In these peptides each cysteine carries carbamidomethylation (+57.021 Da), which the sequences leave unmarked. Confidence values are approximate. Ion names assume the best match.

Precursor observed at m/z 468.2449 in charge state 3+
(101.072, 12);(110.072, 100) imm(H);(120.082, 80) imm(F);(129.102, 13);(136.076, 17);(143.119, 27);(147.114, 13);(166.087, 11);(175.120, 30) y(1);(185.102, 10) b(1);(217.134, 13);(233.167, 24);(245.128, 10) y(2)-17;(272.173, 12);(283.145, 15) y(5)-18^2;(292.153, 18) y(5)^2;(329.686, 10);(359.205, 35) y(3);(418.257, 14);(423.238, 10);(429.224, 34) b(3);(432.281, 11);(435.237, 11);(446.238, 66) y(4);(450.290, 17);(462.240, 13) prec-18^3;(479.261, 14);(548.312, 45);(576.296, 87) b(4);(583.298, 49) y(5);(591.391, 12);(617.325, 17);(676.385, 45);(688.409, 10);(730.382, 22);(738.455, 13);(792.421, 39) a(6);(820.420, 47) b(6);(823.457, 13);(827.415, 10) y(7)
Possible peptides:
- (+27.99)-RPFFPFHSPSR: 75%
- another sequence or form: 25%
Measured neutral mass: 1401.713 Da

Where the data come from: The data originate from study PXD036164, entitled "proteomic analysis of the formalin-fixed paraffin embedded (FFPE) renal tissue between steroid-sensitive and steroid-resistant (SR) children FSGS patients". Material from Homo sapiens was analysed. Experimental condition: material: kidney biopsy, formalin-fixed paraffin-embedded; clinical group: focal segmental glomerulosclerosis (children). Proteolysis: trypsin. Setup: Q Exactive HF, HCD.